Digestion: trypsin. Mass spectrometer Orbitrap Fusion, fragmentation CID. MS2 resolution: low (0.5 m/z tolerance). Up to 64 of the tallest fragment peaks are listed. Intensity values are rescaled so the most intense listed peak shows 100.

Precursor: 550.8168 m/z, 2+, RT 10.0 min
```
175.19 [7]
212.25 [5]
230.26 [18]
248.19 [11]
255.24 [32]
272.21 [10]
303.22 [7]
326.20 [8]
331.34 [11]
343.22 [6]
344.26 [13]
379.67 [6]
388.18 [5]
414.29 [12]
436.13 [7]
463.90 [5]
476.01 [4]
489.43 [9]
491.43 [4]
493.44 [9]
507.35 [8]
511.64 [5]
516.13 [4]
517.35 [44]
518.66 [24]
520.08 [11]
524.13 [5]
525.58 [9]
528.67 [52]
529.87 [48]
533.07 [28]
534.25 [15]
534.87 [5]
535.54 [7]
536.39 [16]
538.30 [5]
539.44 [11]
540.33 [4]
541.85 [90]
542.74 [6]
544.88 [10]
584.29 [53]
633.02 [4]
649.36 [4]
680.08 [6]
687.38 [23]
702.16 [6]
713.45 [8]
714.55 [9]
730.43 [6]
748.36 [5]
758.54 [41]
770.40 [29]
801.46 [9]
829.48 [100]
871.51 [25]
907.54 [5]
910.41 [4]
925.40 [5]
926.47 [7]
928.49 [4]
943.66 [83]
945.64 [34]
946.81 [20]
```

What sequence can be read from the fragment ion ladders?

The precursor at m/z 550.8168 with charge 2+ has a neutral mass of 1099.619 Da.

Here is the y series, read from the C-terminus and starting from water plus a proton (19.018):
y1 175.19: +156.17 = R
y2 272.21: +97.02 = P
y3 343.22: +71.01 = A
y4 414.29: +71.07 = A
y ion 584.29: +170.00 = a gap that fits A + V, or G + L/I (order open)
y ion 713.45: +129.16 = E
y ion 770.40: +56.95 = G
Last y ion to whole peptide (MH+): 330.23 = T with the terminal +229.16

b series, read from the N-terminus, starting from a proton (1.007):
b1 331.34: +330.33 = T with the terminal +229.16
b2 388.18: +56.84 = G
b3 517.35: +129.17 = E
b ion 687.38: +170.03 = a gap that fits A + V, or G + L/I (order open)
b ion 758.54: +71.16 = A
b ion 829.48: +70.94 = A
b ion 926.47: +96.99 = P
Taking water and the last b ion from MH+ leaves 156.15 = R

Sequence with mass gaps: [TMT6plex]-TGE[170.03]AAPR.

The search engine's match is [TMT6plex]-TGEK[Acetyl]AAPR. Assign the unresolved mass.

- K[Acetyl]: calculated 170.106, observed 170.03
Total: 1099.619 Da calculated, 1099.619 Da from the precursor.

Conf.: 99%
Peak annotations:
mz,ion
175.19,y1
272.21,y2
343.22,y3
414.29,y4
584.29,y5
713.45,y6
770.40,y7
331.34,b1
388.18,b2
517.35,b3
687.38,b4
344.26,b4 2+
758.54,b5
829.48,b6
926.47,b7
326.20,y3-NH3
303.22,a1
489.43,a3
730.43,a5
801.46,a6
541.85,precursor-H2O 2+